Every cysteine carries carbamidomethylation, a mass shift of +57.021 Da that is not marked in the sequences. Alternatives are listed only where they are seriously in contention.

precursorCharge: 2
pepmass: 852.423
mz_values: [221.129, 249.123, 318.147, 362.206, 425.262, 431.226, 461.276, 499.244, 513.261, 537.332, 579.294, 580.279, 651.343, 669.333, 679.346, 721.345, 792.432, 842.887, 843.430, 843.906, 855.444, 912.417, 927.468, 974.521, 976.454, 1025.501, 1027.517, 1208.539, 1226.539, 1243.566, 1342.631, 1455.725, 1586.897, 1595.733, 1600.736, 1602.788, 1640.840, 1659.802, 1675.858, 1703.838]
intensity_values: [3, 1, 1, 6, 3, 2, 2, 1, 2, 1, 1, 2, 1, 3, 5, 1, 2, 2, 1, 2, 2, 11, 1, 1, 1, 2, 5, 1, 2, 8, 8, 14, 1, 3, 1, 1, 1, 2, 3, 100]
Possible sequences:
  TFLVW(diox)INEEDHLR [very likely]
PTMs: dioxidation on W5
Chemical formula: C77H114N20O24
Calculated monoisotopic mass: 1702.8315 Da
Intensity explained: 84%
Bond coverage: 8 of 12
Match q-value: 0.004
From protein: Creatine kinase B-type (Ckb, Q04447)
Residues: 224-236
Order not shown by the fragments: N7-E8, E9-D10, H11-R13
Peak labels: 425.26 = y3 +HLR, 669.33 = y5 +ED, 912.42 = y7 +NE, 1025.50 = y8 +I, 513.26 = y8++, 1243.57 = y9 +W(diox), 1342.63 = y10 +V, 1455.73 = y11 +L, 1602.79 = y12 +F, 249.12 = b2 +TF, 362.21 = b3 +L, 461.28 = b4 +V, 679.35 = b5 +W(diox), 792.43 = b6 +I, 1226.54 = y9-NH3, 221.13 = a2, 843.91 = p-NH3++, 1703.84 = p, 431.23 = int LVW(diox)

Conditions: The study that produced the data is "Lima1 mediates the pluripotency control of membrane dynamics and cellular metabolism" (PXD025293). The biological material was derived from Mus musculus. Sample conditions: treatment: proximity-dependent biotinylation of Lima1 interactors; extract: anti-biotin antibody enrichment of biotinylated peptides. Cleaved with trypsin. The mass spectrometer used for acquisition was timsTOF Pro. Fragment m/z values are singly charged equivalents where a charge could be assigned, and as recorded otherwise.